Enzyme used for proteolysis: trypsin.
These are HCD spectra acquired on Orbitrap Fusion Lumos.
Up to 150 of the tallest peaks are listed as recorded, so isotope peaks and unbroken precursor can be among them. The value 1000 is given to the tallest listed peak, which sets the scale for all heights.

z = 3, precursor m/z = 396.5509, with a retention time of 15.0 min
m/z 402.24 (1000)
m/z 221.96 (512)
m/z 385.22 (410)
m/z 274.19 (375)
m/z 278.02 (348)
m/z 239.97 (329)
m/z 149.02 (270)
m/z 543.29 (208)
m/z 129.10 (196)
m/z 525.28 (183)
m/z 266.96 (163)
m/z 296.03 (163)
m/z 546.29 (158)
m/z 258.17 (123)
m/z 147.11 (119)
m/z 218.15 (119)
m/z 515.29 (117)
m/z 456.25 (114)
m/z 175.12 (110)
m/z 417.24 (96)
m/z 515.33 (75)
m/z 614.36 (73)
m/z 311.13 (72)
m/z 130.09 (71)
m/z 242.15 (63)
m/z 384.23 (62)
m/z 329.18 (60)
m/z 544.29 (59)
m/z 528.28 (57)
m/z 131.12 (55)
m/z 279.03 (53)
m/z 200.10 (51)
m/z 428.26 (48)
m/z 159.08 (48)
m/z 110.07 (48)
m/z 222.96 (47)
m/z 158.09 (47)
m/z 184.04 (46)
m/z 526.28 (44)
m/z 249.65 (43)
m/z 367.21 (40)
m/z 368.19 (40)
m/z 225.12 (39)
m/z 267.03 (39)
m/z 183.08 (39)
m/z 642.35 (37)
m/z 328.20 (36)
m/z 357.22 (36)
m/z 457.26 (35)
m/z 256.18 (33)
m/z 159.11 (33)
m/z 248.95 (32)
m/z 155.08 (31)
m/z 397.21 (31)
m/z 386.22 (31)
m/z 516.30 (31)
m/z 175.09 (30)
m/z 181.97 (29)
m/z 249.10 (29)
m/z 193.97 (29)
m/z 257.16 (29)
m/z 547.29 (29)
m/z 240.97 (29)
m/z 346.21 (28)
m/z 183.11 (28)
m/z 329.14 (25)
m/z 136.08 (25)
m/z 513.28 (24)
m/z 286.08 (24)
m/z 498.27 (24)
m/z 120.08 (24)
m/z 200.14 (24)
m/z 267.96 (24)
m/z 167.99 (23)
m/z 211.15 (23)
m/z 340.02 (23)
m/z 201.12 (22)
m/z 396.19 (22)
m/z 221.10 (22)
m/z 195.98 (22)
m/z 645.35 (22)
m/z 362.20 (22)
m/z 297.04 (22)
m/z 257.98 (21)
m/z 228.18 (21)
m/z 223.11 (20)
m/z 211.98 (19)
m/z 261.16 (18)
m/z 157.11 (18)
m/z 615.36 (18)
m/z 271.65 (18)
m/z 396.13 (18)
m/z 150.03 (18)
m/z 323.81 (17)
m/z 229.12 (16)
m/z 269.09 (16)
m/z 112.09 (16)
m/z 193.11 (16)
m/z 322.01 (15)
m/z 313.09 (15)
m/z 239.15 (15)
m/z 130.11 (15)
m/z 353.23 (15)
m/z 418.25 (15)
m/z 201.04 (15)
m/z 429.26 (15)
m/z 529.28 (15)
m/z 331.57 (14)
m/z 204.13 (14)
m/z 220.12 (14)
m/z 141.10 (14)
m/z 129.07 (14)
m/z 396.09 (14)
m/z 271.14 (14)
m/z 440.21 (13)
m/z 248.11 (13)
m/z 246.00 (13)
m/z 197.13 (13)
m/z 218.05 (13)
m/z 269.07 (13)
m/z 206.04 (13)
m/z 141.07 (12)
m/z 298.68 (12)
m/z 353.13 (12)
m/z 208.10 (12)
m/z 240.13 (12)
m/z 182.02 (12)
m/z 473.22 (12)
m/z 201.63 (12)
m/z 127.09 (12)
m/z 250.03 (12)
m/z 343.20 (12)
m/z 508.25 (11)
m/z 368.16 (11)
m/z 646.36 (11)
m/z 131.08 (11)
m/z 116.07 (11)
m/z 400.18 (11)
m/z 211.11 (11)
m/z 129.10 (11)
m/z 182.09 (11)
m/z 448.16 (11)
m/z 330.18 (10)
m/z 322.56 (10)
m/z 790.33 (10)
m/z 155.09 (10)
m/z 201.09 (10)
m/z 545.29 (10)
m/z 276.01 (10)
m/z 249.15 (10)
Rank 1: RVEASVEAQAK [99%]
Molecular formula: C49H86N16O18
Calculated monoisotopic mass: 1186.6306 Da
Share of listed intensity explained: 35%
Bonds covered: 9 of 10
Peak labels:
m/z 385.22: b3
m/z 543.29: b5
m/z 129.10: y1-H2O
m/z 525.28: b5-H2O
m/z 546.29: y5
m/z 147.11: y1
m/z 218.15: y2
m/z 515.29: a5
m/z 456.25: b4
m/z 417.24: y4
m/z 614.36: a6
m/z 311.13: EAQ-H2O internal
m/z 130.09: y1-NH3
m/z 329.18: y3-NH3
m/z 544.29: b5 13C
m/z 528.28: y5-H2O
m/z 428.26: a4
m/z 526.28: b5-H2O 13C
m/z 367.21: b3-H2O
m/z 368.19: b3-NH3
m/z 642.35: b6
m/z 328.20: y3-H2O
m/z 357.22: a3
m/z 457.26: b4 13C
m/z 256.18: b2
m/z 386.22: b3 13C
m/z 516.30: a5 13C
m/z 547.29: y5 13C
m/z 346.21: y3
m/z 329.14: EAQ internal
m/z 120.08: b2-NH3 2+
m/z 200.14: y2-H2O
m/z 201.12: y2-NH3
m/z 645.35: y6
m/z 228.18: a2
m/z 615.36: a6 13C
m/z 112.09: imm. R-NH3
m/z 193.11: b3 2+
m/z 239.15: b2-NH3
m/z 130.11: y1-H2O 13C
m/z 418.25: y4 13C
m/z 429.26: a4 13C
m/z 529.28: y5-H2O 13C
m/z 220.12: b4-NH3 2+
m/z 271.14: AQA internal
m/z 646.36: y6 13C
m/z 400.18: EAQA internal
m/z 330.18: y3-NH3 13C
m/z 545.29: b5 13C2